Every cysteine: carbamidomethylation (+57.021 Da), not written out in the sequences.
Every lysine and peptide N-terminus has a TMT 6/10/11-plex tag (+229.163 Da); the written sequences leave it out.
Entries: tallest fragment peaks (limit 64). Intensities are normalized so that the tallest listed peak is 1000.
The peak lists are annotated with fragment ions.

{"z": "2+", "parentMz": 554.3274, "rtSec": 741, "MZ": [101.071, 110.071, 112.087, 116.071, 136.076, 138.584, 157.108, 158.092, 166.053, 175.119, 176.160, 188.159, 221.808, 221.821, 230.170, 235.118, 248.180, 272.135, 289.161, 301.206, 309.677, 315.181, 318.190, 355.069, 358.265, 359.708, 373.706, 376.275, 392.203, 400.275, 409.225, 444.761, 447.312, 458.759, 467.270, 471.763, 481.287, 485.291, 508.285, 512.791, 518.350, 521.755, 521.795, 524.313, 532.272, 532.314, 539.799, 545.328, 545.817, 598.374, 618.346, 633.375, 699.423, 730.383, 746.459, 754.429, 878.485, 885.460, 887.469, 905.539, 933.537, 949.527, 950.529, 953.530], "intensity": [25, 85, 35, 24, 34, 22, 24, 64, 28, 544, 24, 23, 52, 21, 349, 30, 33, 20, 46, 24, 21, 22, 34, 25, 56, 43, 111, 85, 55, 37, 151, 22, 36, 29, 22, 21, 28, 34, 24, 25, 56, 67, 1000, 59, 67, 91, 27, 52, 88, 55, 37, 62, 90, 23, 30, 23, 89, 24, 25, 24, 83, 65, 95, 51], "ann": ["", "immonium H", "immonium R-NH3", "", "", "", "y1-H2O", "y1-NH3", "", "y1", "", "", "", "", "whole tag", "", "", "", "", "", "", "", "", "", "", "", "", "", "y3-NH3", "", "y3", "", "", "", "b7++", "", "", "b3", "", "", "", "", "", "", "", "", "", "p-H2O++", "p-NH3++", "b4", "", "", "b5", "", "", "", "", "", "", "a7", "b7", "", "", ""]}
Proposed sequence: PGTITPHR (90%)
Monoisotopic mass: 1106.6399 Da | Error: +0.3 ppm | Backbone bonds with an ion: 4 of 7

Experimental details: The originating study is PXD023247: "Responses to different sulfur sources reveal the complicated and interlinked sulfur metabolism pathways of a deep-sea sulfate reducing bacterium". The analysed material came from Oceanidesulfovibrio marinus. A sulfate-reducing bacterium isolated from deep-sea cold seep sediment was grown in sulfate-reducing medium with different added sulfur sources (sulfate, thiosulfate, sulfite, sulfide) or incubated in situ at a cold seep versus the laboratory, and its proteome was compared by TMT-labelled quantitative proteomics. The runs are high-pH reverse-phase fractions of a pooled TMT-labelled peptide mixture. Sample conditions: run type: fraction series; strain: CS1; material: cells. Digestion: trypsin. Spectra were recorded on Q Exactive Plus using HCD fragmentation.